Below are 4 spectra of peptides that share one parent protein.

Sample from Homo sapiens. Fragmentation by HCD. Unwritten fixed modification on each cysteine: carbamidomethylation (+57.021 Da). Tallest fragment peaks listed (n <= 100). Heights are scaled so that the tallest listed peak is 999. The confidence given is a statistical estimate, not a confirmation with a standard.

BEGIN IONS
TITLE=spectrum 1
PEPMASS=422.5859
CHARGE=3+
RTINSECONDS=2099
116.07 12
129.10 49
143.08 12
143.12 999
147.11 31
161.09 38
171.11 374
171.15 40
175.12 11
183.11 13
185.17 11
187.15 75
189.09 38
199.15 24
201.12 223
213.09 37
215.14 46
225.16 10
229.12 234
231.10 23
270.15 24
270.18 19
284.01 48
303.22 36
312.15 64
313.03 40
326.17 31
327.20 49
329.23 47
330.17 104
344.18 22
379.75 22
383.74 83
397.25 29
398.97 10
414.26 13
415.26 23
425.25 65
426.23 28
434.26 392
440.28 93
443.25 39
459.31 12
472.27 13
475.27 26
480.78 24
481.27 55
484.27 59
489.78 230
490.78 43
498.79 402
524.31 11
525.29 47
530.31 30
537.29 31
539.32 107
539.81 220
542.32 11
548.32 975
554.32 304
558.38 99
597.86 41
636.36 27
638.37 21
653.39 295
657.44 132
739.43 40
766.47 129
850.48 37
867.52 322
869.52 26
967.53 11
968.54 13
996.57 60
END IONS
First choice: AVVETLVNHRK (confidence 0.99)
Annotated peaks:
147.11 y1
303.22 y2
440.28 y3
554.32 y4
653.39 y5
327.20 y5^2
766.47 y6
383.74 y6^2
867.52 y7
434.26 y7^2
996.57 y8
498.79 y8^2
548.32 y9^2
597.86 y10^2
171.11 b2
270.18 b3
129.10 y1-H2O
537.29 y4-NH3
636.36 y5-NH3
489.78 y8-H2O^2
539.32 y9-H2O^2
539.81 y9-NH3^2
143.12 a2
171.15 VV-CO internal
187.15 TL-CO internal
199.15 VV internal
201.12 VE-CO internal
213.09 ET-H2O internal
215.14 TL internal
229.12 VE internal
231.10 ET internal
326.17 ETL-H2O internal
330.17 VET internal
344.18 ETL internal
443.25 VETL internal

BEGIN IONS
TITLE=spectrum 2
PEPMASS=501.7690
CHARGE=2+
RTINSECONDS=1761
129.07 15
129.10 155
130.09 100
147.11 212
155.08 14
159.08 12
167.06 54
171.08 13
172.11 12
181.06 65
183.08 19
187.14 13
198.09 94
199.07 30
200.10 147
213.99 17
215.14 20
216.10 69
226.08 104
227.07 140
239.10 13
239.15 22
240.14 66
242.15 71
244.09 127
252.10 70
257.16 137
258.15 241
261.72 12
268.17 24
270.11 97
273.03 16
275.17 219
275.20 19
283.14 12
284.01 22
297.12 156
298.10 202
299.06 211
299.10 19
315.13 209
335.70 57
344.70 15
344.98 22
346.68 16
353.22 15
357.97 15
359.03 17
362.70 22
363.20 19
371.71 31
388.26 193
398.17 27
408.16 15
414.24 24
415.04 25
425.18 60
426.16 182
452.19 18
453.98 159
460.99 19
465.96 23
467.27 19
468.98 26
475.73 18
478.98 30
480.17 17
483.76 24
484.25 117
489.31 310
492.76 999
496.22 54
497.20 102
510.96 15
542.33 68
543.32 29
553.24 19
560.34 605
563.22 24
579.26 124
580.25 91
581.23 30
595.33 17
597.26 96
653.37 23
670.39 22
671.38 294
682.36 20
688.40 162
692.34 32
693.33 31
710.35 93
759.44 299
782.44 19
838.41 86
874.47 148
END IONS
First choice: QDAQATLQK (confidence 0.99)
Annotated peaks:
147.11 y1
275.17 y2
388.26 y3
489.31 y4
560.34 y5
688.40 y6
344.70 y6^2
759.44 y7
874.47 y8
244.09 b2
315.13 b3
129.10 y1-H2O
130.09 y1-NH3
257.16 y2-H2O
258.15 y2-NH3
542.33 y5-H2O
670.39 y6-H2O
671.38 y6-NH3
335.70 y6-H2O^2
371.71 y7-NH3^2
226.08 b2-H2O
227.07 b2-NH3
297.12 b3-H2O
298.10 b3-NH3
425.18 b4-H2O
426.16 b4-NH3
496.22 b5-H2O
497.20 b5-NH3
597.26 b6-H2O
710.35 b7-H2O
838.41 b8-H2O
216.10 a2
492.76 precursor-H2O^2
172.11 AQ-CO internal
187.14 TL-CO internal
200.10 AQ internal
215.14 TL internal
242.15 LQ internal
414.24 QATL internal

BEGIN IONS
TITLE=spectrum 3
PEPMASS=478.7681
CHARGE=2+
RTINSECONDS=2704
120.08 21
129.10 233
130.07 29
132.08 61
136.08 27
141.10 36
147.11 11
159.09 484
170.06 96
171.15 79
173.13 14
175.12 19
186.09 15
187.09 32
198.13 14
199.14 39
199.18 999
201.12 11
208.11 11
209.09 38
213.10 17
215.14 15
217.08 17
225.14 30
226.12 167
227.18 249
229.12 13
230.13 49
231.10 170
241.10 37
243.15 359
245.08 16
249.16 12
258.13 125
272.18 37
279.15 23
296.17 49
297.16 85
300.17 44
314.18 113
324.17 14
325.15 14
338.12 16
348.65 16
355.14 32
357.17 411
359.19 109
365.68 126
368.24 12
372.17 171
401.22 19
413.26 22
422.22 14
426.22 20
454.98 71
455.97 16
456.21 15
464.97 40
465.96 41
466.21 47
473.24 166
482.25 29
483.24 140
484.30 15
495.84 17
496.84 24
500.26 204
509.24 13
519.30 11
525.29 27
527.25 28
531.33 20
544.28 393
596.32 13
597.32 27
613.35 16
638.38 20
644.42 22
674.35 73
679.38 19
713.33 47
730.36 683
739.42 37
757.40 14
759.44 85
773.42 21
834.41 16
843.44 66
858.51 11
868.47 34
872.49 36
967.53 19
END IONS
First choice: LLWANKPD (confidence 0.99)
Annotated peaks:
231.10 y2
359.19 y3
473.24 y4
544.28 y5
730.36 y6
365.68 y6^2
843.44 y7
422.22 y7^2
227.18 b2
413.26 b3
484.30 b4
456.21 y4-NH3
527.25 y5-NH3
713.33 y6-NH3
357.17 y6-NH3^2
199.18 a2
186.09 AN internal
230.13 WA-CO internal
243.15 NK internal
258.13 WA internal
272.18 LW-CO internal
300.17 LW internal
314.18 ANK internal
372.17 WAN internal
500.26 WANK internal
159.09 immonium W

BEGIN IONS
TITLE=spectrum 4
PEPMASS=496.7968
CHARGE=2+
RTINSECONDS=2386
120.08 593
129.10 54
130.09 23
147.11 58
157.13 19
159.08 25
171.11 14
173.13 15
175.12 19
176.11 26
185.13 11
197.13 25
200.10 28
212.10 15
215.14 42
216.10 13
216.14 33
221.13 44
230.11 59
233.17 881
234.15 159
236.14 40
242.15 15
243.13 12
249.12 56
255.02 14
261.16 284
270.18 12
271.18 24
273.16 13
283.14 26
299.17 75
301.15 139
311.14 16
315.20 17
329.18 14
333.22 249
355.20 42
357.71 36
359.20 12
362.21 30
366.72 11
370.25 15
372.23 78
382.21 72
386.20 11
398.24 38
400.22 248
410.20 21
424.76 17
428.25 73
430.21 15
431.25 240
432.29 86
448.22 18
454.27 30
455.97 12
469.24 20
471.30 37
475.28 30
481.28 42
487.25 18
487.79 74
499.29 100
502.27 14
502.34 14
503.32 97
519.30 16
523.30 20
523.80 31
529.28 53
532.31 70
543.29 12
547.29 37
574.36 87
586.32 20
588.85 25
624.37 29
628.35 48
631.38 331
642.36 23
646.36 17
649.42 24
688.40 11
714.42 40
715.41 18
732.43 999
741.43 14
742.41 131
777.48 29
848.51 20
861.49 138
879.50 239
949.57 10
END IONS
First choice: IFTGAAVVSK (confidence 0.99)
Annotated peaks:
147.11 y1
234.15 y2
333.22 y3
432.29 y4
503.32 y5
574.36 y6
631.38 y7
732.43 y8
366.72 y8^2
879.50 y9
261.16 b2
362.21 b3
129.10 y1-H2O
130.09 y1-NH3
216.14 y2-H2O
315.20 y3-H2O
714.42 y8-H2O
357.71 y8-H2O^2
861.49 y9-H2O
431.25 y9-H2O^2
543.29 b6-H2O
642.36 b7-H2O
741.43 b8-H2O
233.17 a2
487.79 precursor-H2O^2
159.08 TG internal
171.11 AV internal
200.10 GAA internal
212.10 TGA-H2O internal
221.13 FT-CO internal
230.11 TGA internal
242.15 AAV internal
249.12 FT internal
270.18 AVV internal
299.17 GAAV internal
301.15 TGAA internal
120.08 immonium F

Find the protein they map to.
Sorting nexin-1 (SNX1, Q13596).

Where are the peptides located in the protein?
IFTGAAVVSK (46-55), AVVETLVNHRK (328-338), QDAQATLQK (421-429), LLWANKPD (437-444).

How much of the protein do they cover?
The peptides include 38 of the 522 residues of the protein (7%).